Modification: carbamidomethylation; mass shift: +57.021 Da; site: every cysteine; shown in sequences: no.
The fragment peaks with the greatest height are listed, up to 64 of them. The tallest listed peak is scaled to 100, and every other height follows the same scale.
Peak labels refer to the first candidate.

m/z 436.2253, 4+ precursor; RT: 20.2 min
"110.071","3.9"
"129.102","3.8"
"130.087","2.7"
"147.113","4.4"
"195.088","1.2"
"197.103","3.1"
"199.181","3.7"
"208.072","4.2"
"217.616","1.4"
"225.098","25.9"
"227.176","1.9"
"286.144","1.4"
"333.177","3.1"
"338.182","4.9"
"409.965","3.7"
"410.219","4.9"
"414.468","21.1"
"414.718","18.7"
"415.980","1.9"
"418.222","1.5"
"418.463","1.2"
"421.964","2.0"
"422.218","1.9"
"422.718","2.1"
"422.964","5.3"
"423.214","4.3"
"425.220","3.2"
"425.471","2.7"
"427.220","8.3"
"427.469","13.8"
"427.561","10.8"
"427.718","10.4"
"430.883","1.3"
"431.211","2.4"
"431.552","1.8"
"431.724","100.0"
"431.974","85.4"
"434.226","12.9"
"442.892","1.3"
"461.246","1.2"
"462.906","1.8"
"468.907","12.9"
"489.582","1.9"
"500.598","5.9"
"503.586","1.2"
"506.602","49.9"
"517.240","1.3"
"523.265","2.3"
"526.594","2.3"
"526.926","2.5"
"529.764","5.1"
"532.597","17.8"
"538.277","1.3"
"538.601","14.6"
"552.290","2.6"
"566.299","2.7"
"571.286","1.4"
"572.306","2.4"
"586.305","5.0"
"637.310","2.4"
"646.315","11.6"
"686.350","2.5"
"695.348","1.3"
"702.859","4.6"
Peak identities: 147.113 = y1 +K, 333.177 = y3 +GE, 434.226 = y4 +T, 217.616 = y4^2, 571.286 = y5 +H, 286.144 = y5^2, 566.299 = y9^2, 646.315 = y10^2 +C, 431.211 = y10^3, 702.859 = y11^2 +L, 468.907 = y11^3, 506.602 = y12^3 +L, 552.290 = y13^3 +H, 414.468 = y13^4, 225.098 = b2 +SH, 338.182 = b3 +L, 529.764 = b8^2, 586.305 = b9^2 +I, 489.582 = b12^3 +HTG, 532.597 = b13^3 +E, 129.102 = y1-H2O, 130.087 = y1-NH3, 637.310 = y10-H2O^2, 197.103 = a2, 431.724 = parent-H2O^4, 199.181 = LL-CO internal, 227.176 = LL internal, 110.071 = imm H, 414.718 = y13^4 iso1, 431.974 = parent-H2O^4 iso1
Top hit: SHLLCYRQIHTGEK
Conf.: very high
Modifications: only the fixed ones; Theoretical neutral mass: 1740.8730 Da; Mass error: -0.5 ppm; Share of listed intensity explained: 77%; Backbone bonds with an ion: 11 of 13; Residues the ladder does not order: Y6-Q8

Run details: Sample details: run type: standard. For these spectra the fragmentation method was HCD. Origin: chemical peptide synthesis.